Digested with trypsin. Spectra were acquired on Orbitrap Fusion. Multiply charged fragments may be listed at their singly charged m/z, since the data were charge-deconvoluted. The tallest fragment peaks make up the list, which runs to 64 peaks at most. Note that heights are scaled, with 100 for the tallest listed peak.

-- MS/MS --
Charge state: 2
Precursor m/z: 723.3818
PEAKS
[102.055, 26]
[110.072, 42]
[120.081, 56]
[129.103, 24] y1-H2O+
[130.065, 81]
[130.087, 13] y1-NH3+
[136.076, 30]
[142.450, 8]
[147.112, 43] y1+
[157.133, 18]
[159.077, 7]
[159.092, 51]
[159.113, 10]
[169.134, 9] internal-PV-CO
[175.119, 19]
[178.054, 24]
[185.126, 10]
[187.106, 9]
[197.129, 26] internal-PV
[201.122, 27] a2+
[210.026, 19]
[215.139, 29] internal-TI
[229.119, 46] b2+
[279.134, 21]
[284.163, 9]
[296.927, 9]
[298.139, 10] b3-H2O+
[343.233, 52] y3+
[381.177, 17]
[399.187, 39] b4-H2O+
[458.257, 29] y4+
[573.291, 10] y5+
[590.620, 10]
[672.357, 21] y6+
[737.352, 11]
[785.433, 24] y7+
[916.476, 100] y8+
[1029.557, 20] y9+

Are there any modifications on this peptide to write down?
No modifications to list.

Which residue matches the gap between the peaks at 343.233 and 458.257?
The two peaks differ by 115.024; this matches aspartate (D), residue mass 115.027.

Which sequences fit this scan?
LDSTIMLVDDPVK (99%)

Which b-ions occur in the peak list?
b2.

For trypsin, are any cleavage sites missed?
Missed sites: 0.